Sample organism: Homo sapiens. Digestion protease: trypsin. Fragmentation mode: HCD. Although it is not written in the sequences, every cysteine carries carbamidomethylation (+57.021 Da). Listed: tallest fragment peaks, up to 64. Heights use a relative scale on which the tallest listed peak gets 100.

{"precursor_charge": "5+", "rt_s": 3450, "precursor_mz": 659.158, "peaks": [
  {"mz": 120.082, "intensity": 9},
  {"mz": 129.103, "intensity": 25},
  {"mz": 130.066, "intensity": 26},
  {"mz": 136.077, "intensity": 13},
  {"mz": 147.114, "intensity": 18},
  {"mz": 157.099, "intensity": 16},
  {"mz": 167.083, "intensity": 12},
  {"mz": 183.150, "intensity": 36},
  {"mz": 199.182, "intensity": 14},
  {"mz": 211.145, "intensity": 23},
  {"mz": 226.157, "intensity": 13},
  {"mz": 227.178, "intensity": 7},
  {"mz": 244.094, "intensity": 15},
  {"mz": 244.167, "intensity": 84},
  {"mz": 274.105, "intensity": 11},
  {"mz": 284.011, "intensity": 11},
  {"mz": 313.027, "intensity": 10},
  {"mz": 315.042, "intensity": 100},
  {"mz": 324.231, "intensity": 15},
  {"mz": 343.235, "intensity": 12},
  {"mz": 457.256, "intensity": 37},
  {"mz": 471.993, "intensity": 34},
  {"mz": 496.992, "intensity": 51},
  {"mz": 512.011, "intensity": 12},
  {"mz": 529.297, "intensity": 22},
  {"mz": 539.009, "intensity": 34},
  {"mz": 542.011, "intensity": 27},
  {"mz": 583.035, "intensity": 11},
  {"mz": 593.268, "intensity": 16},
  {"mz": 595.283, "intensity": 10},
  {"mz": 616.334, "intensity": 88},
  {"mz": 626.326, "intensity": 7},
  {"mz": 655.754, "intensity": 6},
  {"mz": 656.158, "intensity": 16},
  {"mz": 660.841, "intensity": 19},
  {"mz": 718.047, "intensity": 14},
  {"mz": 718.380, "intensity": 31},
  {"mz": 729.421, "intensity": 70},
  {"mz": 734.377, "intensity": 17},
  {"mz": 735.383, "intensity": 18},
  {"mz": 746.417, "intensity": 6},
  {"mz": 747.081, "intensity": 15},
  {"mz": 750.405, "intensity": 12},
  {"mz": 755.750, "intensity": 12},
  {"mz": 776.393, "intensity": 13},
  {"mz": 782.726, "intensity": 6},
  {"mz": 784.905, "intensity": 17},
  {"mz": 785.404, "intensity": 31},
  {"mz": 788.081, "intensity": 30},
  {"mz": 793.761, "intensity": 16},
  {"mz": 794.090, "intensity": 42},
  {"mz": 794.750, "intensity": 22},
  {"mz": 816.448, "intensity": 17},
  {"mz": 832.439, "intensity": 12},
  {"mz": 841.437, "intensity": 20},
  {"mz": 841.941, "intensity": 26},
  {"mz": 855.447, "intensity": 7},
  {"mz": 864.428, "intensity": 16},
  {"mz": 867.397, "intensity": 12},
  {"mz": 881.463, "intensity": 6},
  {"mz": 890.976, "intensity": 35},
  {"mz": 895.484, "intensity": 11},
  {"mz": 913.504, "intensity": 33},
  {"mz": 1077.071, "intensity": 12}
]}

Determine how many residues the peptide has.
Residues: 28.

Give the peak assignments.
120.082 immonium F | 129.103 y1-H2O+ | 136.077 immonium Y | 147.114 y1+ | 183.150 a2+ | 199.182 internal IL-CO | 211.145 b2+ | 226.157 y2-H2O+ | 227.178 internal IL | 244.094 internal NE | 244.167 y2+ | 274.105 internal SAD | 324.231 b3+ | 343.235 y3+ | 457.256 y9++ | 529.297 y5+ | 616.334 y6+ | 626.326 y12-H2O++ | 655.754 parent-NH3^5 | 660.841 b10++ | 718.047 b17+++ | 718.380 b17+++ iso1 | 729.421 y7+ | 734.377 b11++ | 750.405 y20+++ | 755.750 b18+++ | 776.393 b12-NH3++ | 784.905 b12++ | 785.404 b12++ iso1 | 793.761 b19+++ | 794.090 b19+++ iso1 | 816.448 y8+ | 832.439 b13-H2O++ | 841.437 b13++ | 841.941 b13++ iso1 | 890.976 b14++ | 895.484 y9-H2O+ | 913.504 y9+

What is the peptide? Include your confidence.
PILWHKMHNYFTLVKNEINPSLSADVPK (99%)

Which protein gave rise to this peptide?
Ethanolamine kinase 2 (ETNK2, Q9NVF9), residues 194 to 221.

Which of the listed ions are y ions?
y1, y2, y3, y5, y6, y7, y8, y9 and y20.

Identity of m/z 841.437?
That peak, m/z 841.437, is b13++: the first 13 residues (PILWHKMHNYFTL), charge 2+.

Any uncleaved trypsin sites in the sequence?
Yes: after K6 and K15 (2 in all).